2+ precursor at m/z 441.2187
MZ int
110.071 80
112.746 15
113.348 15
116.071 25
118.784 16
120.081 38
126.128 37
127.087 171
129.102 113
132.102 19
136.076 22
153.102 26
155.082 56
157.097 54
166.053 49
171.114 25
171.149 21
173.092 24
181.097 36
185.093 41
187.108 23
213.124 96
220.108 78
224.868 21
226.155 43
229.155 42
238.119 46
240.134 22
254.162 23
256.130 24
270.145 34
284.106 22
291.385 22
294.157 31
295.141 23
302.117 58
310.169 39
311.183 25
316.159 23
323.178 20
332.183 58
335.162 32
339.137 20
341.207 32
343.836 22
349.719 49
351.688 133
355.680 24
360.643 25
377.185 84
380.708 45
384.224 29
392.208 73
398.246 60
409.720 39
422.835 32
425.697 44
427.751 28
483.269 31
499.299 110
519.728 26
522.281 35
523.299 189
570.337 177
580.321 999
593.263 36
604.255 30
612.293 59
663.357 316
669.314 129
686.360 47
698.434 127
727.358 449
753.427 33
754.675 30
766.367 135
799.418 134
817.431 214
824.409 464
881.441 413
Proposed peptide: GPM[Oxidation]GPRGPP
P(correct): 99%
Molecular formula: C37H60N12O11S | Monoisotopic mass: 880.4225 Da | Intensity explained: 51% | Precursor neutral mass: 880.423 Da
Annotated peaks:
116.071	y1
213.124	y2
270.145	y3
523.299	y5
580.321	y6
727.358	y7
824.409	y8
155.082	b2
302.117	b3
612.293	b6
669.314	b7
335.162	b7^2
766.367	b8
663.357	y7-CH4SO
238.119	b3-CH4SO
284.106	b3-H2O
295.141	b4-CH4SO
127.087	a2
254.162	PR internal
311.183	GPR internal

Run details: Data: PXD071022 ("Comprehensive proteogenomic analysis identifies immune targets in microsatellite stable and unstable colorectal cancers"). The sample was taken from Homo sapiens. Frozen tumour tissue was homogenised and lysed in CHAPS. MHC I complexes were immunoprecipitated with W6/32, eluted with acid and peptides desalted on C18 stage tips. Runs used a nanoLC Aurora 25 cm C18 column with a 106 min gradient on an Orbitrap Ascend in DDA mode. Experimental condition: material: primary tumor tissue (colon); clinical group: colorectal adenocarcinoma; extract: HLA class I peptides (W6/32 immunoprecipitation). No protease was used to prepare these peptides. MS/MS acquired on Orbitrap Ascend.